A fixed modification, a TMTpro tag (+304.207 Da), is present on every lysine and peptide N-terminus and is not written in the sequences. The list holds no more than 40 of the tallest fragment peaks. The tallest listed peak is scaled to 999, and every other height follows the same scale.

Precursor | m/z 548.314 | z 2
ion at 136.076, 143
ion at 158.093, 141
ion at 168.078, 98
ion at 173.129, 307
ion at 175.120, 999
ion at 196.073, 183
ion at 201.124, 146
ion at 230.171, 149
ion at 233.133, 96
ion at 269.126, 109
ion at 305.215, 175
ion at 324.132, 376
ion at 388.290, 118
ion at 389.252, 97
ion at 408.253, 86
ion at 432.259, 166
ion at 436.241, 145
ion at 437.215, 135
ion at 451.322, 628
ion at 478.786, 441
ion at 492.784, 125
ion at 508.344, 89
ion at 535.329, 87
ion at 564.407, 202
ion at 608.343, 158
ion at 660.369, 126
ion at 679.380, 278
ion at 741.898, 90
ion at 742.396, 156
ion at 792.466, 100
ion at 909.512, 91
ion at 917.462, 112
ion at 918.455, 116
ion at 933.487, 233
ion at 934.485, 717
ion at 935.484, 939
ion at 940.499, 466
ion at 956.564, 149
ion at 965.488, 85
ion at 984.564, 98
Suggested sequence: MATALER, probability 0.98
Elemental formula: C40[13C]7H83N11[15N]2O14S
Bonds covered: 5 of 6
Species: Mus musculus
Order not fixed by the main ion series: A2-T3
Peak annotations:
ion at 136.076, 143 "unknown"
ion at 158.093, 141 "y1-NH3"
ion at 168.078, 98 "unknown"
ion at 173.129, 307 "unknown"
ion at 175.120, 999 "y1"
ion at 196.073, 183 "unknown"
ion at 201.124, 146 "unknown"
ion at 230.171, 149 "unknown"
ion at 233.133, 96 "unknown"
ion at 269.126, 109 "unknown"
ion at 305.215, 175 "cleaved tag"
ion at 324.132, 376 "unknown"
ion at 388.290, 118 "unknown"
ion at 389.252, 97 "unknown"
ion at 408.253, 86 "unknown"
ion at 432.259, 166 "unknown"
ion at 436.241, 145 "unknown"
ion at 437.215, 135 "unknown"
ion at 451.322, 628 "unknown"
ion at 478.786, 441 "unknown"
ion at 492.784, 125 "unknown"
ion at 508.344, 89 "unknown"
ion at 535.329, 87 "unknown"
ion at 564.407, 202 "unknown"
ion at 608.343, 158 "b3"
ion at 660.369, 126 "y6"
ion at 679.380, 278 "b4"
ion at 741.898, 90 "unknown"
ion at 742.396, 156 "unknown"
ion at 792.466, 100 "b5"
ion at 909.512, 91 "unknown"
ion at 917.462, 112 "unknown"
ion at 918.455, 116 "unknown"
ion at 933.487, 233 "unknown"
ion at 934.485, 717 "unknown"
ion at 935.484, 939 "unknown"
ion at 940.499, 466 "unknown"
ion at 956.564, 149 "unknown"
ion at 965.488, 85 "unknown"
ion at 984.564, 98 "unknown"

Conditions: Sample: Mus musculus. Hippocampal tissue fractions run on short gels, in-gel trypsin digestion, TMT18-plex labelling, pooled, basic pH RP fractionation, nano C18 90 min gradient LC-MS/MS on Orbitrap Exploris 480, data-dependent HCD. Experimental condition: run type: fraction series; material: hippocampus; fraction: 40. The digestion used trypsin. Acquisition: HCD on Orbitrap Exploris 480.